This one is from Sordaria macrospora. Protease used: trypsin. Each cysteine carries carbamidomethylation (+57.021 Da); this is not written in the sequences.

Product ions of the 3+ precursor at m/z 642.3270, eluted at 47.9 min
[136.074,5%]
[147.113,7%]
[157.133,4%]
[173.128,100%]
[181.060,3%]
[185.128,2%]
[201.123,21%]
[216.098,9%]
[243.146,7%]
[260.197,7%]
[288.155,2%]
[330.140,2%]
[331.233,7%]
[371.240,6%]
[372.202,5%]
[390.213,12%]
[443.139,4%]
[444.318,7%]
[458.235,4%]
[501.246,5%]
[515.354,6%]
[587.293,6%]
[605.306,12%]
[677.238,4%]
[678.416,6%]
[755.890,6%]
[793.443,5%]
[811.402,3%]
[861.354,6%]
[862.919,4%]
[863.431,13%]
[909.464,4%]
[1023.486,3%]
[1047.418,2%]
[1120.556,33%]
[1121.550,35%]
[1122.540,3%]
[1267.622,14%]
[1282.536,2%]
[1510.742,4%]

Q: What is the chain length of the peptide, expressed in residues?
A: Peptide length = 18 residues.

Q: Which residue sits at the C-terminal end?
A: K, that is, lysine.

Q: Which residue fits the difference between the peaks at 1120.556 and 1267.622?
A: The observed gap, 147.066, agrees with the residue mass of phenylalanine (F), 147.068.

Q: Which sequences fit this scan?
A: TVSQGGKFPDDDYALALK
Confidence in the match: 0.99
Alternative assignments: -

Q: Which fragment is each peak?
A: [(147.113, "y1"), (260.197, "y2"), (331.233, "y3"), (444.318, "y4"), (515.354, "y5"), (678.416, "y6"), (793.443, "y7"), (1023.486, "y9"), (1120.556, "y10"), (1267.622, "y11"), (862.919, "y16++"), (201.123, "b2"), (288.155, "b3"), (173.128, "a2"), (157.133, "AL-CO internal"), (185.128, "AL internal"), (216.098, "SQ internal"), (243.146, "GGK internal"), (330.140, "SQGG internal"), (390.213, "GGKF internal"), (443.139, "PDDD internal"), (677.238, "PDDDYA internal"), (136.074, "immonium Y"), (1121.550, "y10 iso1")]

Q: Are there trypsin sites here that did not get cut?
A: 1 left uncut: after K7.